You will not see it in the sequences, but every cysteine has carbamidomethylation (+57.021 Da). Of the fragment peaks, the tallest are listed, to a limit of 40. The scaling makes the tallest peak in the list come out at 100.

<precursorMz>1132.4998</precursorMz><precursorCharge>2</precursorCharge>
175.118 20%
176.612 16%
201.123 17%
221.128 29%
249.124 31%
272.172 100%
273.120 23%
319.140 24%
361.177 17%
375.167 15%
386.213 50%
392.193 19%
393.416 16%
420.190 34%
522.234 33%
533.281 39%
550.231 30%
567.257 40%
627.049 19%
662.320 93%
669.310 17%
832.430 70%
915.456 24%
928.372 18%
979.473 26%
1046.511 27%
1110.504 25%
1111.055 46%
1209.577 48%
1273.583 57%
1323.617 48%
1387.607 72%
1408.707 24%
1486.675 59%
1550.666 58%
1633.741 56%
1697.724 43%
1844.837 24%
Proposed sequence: FTGNFFYNYMM(ox)GIEFNPR (prob. 95%)
Elemental formula: C106H142N24O28S2 | Monoisotopic mass: 2262.9867 Da | Residues the ladder does not order: F1-T2, G3-N4, G12-I13
What each peak is: y1 (175.118) | a2 (221.128) | b2 (249.124) | y2 (272.172) | int. TGN (273.120) | int. GNF (319.140) | y3 (386.213) | a4 (392.193) | b4 (420.190) | y4 (533.281) | b5-NH3 (550.231) | b5 (567.257) | y5 (662.320) | y7 (832.430) | y8-CH4SO (915.456) | y8 (979.473) | y9-CH4SO (1046.511) | y9 (1110.504) | y10-CH4SO (1209.577) | y10 (1273.583) | y11-CH4SO (1323.617) | y11 (1387.607) | y12-CH4SO (1486.675) | y12 (1550.666) | y13-CH4SO (1633.741) | y13 (1697.724) | y14 (1844.837)

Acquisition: organism=Homo sapiens. Analysis was carried out on Q Exactive.